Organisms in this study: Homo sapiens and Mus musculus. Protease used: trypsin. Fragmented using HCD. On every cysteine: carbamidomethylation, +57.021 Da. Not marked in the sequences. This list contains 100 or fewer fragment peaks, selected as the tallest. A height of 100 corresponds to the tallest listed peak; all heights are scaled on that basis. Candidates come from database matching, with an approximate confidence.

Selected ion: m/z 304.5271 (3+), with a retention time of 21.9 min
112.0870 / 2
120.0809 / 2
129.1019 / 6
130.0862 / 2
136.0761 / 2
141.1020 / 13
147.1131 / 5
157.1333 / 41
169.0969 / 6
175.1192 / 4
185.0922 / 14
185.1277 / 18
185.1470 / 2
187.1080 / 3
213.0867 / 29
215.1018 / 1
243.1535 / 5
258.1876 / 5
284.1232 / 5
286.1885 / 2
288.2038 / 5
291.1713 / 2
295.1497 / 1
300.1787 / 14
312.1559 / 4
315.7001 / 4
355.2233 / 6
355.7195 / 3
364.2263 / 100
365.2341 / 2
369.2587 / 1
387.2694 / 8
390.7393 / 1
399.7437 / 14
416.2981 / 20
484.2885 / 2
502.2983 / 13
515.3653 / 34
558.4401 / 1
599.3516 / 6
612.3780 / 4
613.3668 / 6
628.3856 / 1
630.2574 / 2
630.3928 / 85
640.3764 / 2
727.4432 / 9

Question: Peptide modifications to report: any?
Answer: No, none to report.

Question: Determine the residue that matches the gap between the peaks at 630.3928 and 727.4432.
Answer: Gap 97.0504: proline (P), residue mass 97.0528.

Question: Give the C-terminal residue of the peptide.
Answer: Lysine, i.e. K.

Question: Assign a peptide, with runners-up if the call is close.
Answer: {"IAPDVLRK": "high"}

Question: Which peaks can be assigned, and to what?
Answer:
  112.0870 Imm-R-17
  129.1019 y1-18
  130.0862 y1-17
  141.1020 int(AP-28)
  147.1131 y1
  157.1333 a2
  169.0969 int(AP)
  185.0922 int(PD-28)
  185.1277 b2
  187.1080 int(DV-28)
  213.0867 int(PD)
  215.1018 int(DV)
  243.1535 y6^3
  258.1876 y4^2
  284.1232 int(APD)
  286.1885 y2-17
  312.1559 int(PDV)
  315.7001 y5^2
  355.2233 y6-18^2
  364.2263 y6^2
  369.2587 int(VLR)
  390.7393 y7-18^2
  399.7437 y7^2
  416.2981 y3
  484.2885 int(DVLR)
  515.3653 y4
  612.3780 y5-18
  613.3668 y5-17
  630.3928 y5
  727.4432 y6